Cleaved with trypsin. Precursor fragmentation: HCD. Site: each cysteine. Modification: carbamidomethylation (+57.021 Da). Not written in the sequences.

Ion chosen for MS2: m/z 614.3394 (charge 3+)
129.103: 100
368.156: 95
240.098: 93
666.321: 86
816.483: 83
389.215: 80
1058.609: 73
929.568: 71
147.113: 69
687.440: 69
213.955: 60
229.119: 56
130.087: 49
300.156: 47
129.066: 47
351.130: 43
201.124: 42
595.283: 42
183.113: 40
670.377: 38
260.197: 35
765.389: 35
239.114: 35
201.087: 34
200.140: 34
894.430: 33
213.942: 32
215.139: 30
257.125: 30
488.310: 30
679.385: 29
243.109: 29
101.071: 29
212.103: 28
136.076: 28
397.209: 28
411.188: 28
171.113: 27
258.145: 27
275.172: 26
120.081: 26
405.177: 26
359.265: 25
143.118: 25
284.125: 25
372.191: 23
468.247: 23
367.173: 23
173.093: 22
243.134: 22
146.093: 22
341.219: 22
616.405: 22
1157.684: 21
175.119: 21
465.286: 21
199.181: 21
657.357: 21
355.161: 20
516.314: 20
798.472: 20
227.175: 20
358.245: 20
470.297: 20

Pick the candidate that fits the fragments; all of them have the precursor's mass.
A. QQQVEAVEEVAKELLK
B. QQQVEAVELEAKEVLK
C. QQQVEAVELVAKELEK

QQQVEAVELEAKEVLK (B). Number of matched b and y ions: 8 for A, 13 for B and 8 for C.

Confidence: firm
What each peak is: y1 = 147.113, y2 = 260.197, y3 = 359.265, y4 = 488.310, y5 = 616.405, y6 = 687.440, y7 = 816.483, y8 = 929.568, y8(2+) = 465.286, y9 = 1058.609, y10 = 1157.684, y12(2+) = 679.385, b2 = 257.125, y1-H2O = 129.103, y1-NH3 = 130.087, y4-H2O = 470.297, y7-H2O = 798.472, y12-H2O(2+) = 670.377, b2-H2O = 239.114, b2-NH3 = 240.098, b3-H2O = 367.173, b3-NH3 = 368.156, b5-H2O = 595.283, b6-H2O = 666.321, b7-H2O = 765.389, b8-H2O = 894.430, a1 = 101.071, int. AV-CO = 143.118, int. AV = 171.113, int. EA-CO = 173.093, int. AK = 200.140, int. EA = 201.087, int. VE-CO = 201.124, int. EL-CO = 215.139, int. VE = 229.119, int. EL = 243.134, int. KE = 258.145, int. VEA = 300.156